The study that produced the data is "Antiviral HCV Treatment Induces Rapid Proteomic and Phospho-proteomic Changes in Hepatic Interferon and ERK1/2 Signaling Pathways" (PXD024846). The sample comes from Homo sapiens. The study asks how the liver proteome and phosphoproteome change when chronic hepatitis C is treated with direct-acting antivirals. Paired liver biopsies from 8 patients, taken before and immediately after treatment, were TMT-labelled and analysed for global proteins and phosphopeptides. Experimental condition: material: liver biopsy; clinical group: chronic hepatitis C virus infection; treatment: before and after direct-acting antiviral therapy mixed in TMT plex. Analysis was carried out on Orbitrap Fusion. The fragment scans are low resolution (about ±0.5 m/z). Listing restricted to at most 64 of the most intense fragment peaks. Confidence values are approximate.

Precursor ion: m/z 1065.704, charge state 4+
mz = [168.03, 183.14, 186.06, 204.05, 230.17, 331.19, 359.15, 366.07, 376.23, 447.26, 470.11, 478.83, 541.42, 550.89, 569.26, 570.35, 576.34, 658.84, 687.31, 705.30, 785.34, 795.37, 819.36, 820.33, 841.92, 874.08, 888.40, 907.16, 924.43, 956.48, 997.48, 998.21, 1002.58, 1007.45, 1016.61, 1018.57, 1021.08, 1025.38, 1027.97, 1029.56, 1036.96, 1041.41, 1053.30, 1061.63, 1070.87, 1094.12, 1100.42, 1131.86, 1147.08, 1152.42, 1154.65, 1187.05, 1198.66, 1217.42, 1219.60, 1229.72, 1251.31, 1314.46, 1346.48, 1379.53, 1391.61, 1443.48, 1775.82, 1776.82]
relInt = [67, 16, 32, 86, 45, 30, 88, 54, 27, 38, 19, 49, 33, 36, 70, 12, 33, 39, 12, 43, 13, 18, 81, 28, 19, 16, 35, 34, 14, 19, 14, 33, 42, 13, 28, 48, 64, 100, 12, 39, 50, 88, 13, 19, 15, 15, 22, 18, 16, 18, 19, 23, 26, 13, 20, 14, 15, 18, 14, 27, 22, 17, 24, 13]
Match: (tmt)-EPIPEEQEM(ox)DFRPVDEGEEC(cam)S(ph)DSEGSHNEEAK(tmt), leaning or (tmt)-EPIPEEQEM(ox)DFRPVDEGEEC(cam)SDS(ph)EGSHNEEAK(tmt), doubtful
The doubt is over which residue is modified.
From protein: GRB10-interacting GYF protein 2 (GIGYF2, Q6Y7W6)
Protein positions: 315-346
Taxon: Homo sapiens
Measured neutral mass: 4258.787 Da
Fragment assignments, taking the likeliest candidate: a1 331.19 | b1 359.15 | y1 376.23 | y2 447.26 | y6²⁺ 478.83 | a3 541.42 | y8²⁺ 550.89 | b3 569.26 | b3 isotope 570.35 | y3 576.34 | y10²⁺ 658.84 | y4-H2O 687.31 | y4 705.30 | b5 795.37 | y5 819.36 | y5 isotope 820.33 | b12²⁺ 874.08 | b6 924.43 | y6 956.48 | b15²⁺ 1029.56 | parent-H3PO4⁴⁺ 1041.41 | b16²⁺ 1094.12 | y8 1100.42 | b18²⁺ 1187.05 | y9 1229.72 | b19²⁺ 1251.31 | b10 1443.48